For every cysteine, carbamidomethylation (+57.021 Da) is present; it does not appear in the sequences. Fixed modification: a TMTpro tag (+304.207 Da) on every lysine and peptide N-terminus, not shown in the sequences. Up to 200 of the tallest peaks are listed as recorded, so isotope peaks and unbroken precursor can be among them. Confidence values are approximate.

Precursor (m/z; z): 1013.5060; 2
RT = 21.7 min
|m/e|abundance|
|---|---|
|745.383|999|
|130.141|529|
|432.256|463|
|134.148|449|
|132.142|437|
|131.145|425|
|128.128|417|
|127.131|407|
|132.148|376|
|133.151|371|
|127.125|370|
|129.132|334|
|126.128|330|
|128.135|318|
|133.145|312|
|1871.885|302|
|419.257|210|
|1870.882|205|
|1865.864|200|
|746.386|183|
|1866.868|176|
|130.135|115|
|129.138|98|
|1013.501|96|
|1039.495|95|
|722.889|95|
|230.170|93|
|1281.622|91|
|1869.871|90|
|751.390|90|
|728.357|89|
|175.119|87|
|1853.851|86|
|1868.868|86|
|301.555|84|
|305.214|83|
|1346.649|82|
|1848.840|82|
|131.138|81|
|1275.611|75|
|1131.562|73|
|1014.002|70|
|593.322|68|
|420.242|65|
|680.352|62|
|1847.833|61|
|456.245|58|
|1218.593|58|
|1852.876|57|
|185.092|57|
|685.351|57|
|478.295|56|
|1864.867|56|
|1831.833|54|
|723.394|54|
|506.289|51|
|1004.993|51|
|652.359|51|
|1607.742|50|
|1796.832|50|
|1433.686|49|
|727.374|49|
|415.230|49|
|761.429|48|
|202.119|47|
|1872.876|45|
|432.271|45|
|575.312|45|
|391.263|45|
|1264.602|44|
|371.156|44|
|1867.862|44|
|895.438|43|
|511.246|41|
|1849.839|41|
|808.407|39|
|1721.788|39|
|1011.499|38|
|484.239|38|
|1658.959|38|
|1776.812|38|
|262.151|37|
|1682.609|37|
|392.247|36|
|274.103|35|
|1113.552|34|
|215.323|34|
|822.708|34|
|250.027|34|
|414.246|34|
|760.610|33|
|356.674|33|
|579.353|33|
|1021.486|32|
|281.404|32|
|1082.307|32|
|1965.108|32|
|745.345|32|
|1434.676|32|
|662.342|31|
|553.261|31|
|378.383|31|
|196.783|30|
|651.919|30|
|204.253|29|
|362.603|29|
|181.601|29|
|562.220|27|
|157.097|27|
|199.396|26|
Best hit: NSSSAGSGSLEPSEGLSR (near certain, 99%)
Chemical formula: C75[13C]7H137N23[15N]2O34
Error: +1.9 ppm
Explained intensity: 75%
Cleavages seen: 12 of 17
Protein: DDB1- and CUL4-associated factor 11 (Dcaf11, Q5M9G8)
Observed mass: 2024.997 Da
Order taken from the database: G8-S9, L10-E11, P12-E14, G15-L16
Interpreted peaks:
175.12,y1+
262.15,y2+
432.26,y4+
745.38,y7+
1131.56,y11+
1218.59,y12+
1275.61,y13+
1346.65,y14+
1433.69,y15+
1607.74,y17+
419.26,b1+
506.29,b2+
593.32,b3+
680.35,b4+
751.39,b5+
808.41,b6+
895.44,b7+
1039.50,b9+
1281.62,b11+
414.25,y4-H2O+
415.23,y4-NH3+
727.37,y7-H2O+
728.36,y7-NH3+
1113.55,y11-H2O+
575.31,b3-H2O+
662.34,b4-H2O+
1021.49,b9-H2O+
1264.60,b11-NH3+
391.26,a1+
478.30,a2+
652.36,a4+
723.39,a5+
1011.50,a9+
1004.99,precursor-NH3++
1013.50,precursor++
157.10,PS-CO internal
185.09,PS internal
274.10,SEG internal
371.16,PSEG internal
484.24,PSEGL internal
305.21,whole tag
126.13,reporter ion
127.13,reporter ion
127.13,reporter ion
128.13,reporter ion
128.14,reporter ion
129.13,reporter ion
129.14,reporter ion
130.14,reporter ion
130.14,reporter ion
131.14,reporter ion
131.15,reporter ion
132.14,reporter ion
132.15,reporter ion
133.15,reporter ion
133.15,reporter ion
134.15,reporter ion
746.39,y7+ iso1
1014.00,precursor++ iso1

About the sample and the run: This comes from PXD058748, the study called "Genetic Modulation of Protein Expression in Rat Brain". Origin (species): Rattus norvegicus. Sample details: material: whole brain. Protease for the digest: trypsin. These are HCD spectra acquired on Orbitrap Fusion.